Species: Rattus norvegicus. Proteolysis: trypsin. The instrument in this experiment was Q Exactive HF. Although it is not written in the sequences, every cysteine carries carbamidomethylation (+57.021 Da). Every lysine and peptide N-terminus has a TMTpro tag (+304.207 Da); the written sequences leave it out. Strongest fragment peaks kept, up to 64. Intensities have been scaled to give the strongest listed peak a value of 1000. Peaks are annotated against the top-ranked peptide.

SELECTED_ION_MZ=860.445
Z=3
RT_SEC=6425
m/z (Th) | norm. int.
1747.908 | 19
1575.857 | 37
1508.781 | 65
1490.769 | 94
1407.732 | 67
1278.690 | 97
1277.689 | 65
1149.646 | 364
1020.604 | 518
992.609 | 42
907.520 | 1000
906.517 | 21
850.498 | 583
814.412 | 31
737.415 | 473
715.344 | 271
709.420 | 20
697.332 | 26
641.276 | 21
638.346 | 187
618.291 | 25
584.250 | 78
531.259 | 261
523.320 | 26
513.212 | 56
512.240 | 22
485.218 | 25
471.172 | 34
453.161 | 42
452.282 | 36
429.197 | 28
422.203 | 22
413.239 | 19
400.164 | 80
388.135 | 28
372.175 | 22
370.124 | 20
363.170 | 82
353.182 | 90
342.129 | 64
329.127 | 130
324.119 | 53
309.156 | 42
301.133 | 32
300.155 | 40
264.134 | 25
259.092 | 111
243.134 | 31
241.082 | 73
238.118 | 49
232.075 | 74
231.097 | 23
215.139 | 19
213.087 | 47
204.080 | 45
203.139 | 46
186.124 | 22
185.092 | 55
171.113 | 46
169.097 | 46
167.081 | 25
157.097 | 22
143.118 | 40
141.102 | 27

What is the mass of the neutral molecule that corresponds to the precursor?
2578.313 Da; that is (m/z − 1.00728) times 3.

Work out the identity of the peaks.
203.139: y2
363.170: y3
531.259: y5
618.291: y6
715.344: y7
814.412: y8
452.282: b1
523.320: b2
638.346: b3
737.415: b4
850.498: b5
907.520: b6
1020.604: b7
1149.646: b8
1278.690: b9
1407.732: b10
1508.781: b11
697.332: y7-H2O
1490.769: b11-H2O
1747.908: b14-H2O
709.420: a4
992.609: a7
141.102: PA-CO internal
143.118: LG-CO internal
157.097: PS-CO internal
167.081: PS-H2O internal
169.097: PA internal
171.113: LG internal
185.092: PS internal
204.080: AC-CO internal
213.087: ET-H2O internal
215.139: TL internal
231.097: ET internal
232.075: AC internal
241.082: EE-H2O internal
243.134: LE internal
259.092: EE internal
300.155: GLE internal
329.127: PAC internal
353.182: PSPA internal
370.124: EEE-H2O internal
372.175: LEE internal
388.135: EEE internal
400.164: PACA internal
413.239: LGLE internal
429.197: GLEE internal
513.212: PSPAC internal
584.250: PSPACA internal

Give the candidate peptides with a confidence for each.
1. FADVLGLEEETLGSVPSPACAL (confidence 0.99)

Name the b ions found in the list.
b1, b2, b3, b4, b5, b6, b7, b8, b9, b10 and b11.

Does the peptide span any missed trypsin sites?
It has none.